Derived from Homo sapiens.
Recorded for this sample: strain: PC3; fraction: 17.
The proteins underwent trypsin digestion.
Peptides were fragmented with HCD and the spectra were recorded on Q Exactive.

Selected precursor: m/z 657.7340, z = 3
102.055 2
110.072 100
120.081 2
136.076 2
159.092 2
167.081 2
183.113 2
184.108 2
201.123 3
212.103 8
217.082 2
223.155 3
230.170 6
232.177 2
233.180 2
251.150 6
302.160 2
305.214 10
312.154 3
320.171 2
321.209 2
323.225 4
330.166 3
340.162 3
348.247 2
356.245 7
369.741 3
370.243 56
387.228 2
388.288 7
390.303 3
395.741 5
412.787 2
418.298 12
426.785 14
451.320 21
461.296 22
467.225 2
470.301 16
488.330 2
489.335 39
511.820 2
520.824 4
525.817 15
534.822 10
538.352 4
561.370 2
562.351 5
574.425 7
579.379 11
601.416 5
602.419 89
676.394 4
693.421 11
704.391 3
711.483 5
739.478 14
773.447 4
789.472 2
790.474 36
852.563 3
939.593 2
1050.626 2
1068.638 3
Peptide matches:
1) [TMTpro]-LALHLSEIPNQK[TMTpro] [secure]
Modified residues: a TMTpro tag on the N-terminus and a TMTpro tag on K12
Formula: C77[13C]14H153N19[15N]4O24
Monoisotopic mass: 1970.1810 Da
Precursor mass error: -0.4 ppm
Explained intensity: 89%
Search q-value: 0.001
Source protein: N6-Methyl-AMP deaminase (MAPDA, Q6DHV7)
Precursor neutral mass: 1970.180 Da
Order not fixed by the main ion series: none
Peak labels:
110.072: imm. H
602.419: b3
370.243: b4++
489.335: b2
790.474: y4
461.296: b6-H2O++
451.320: y1
470.301: b6++
525.817: b7-H2O++
426.785: b5++
739.478: b4
418.298: b1
693.421: y3
579.379: y2
534.822: b7++
305.214: tag ion
212.103: internal-PN
574.425: a3
251.150: internal-LH
562.351: y2-NH3
711.483: a4
395.741: y4++
773.447: y4-NH3
676.394: y3-NH3
223.155: internal-LH-CO
1068.638: b7
390.303: a1
201.123: internal-LS
340.162: internal-PNQ
852.563: b5
330.166: internal-LSE
312.154: internal-LSE-H2O
467.225: internal-HLSE
102.055: imm. E
561.370: y2-H2O
217.082: internal-SE
183.113: internal-LS-H2O
184.108: internal-PN-CO
939.593: b6
1050.626: b7-H2O
387.228: y4-NH3++